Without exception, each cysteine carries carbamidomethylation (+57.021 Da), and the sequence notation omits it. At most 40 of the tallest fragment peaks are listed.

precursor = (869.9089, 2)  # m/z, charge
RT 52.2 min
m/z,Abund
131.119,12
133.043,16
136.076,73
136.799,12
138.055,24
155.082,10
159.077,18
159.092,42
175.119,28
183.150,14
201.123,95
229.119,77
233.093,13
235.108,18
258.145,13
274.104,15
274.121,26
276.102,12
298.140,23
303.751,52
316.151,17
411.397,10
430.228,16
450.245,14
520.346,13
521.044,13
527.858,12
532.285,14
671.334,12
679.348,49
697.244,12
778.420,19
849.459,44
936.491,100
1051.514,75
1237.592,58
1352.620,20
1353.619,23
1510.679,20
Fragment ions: 175.12: y1 +R | 450.25: y4 +GFA | 679.35: y6 +QT | 778.42: y7 +V | 849.46: y8 +A | 936.49: y9 +S | 1051.51: y10 +D | 1237.59: y11 +W | 1352.62: y12 +D | 1510.68: y14 +SA | 229.12: b2 +VE | 316.15: b3 +S | 298.14: b3-H2O | 201.12: a2 | 159.08: internal SA | 258.15: internal SAV | 274.10: internal SAD | 159.09: immonium W | 1353.62: y12 iso1
Putative peptide: VESADWDSAVQTGFAR
Match confidence: 99%
Could also be: none in contention
Modifications: none; Molecular formula: C75H111N21O27; Intensity explained: 66%; Bonds covered: 11 of 15; Neutral mass: 1737.803 Da; Order not shown by the fragments: V1-E2, Q11-T12, G13-A15

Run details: The sample was sourced from Equus caballus. Recorded for this sample: material: dental pulp of cheek tooth; extract: guanidine hydrochloride extract. Digested with trypsin. The data come from Q Exactive HF.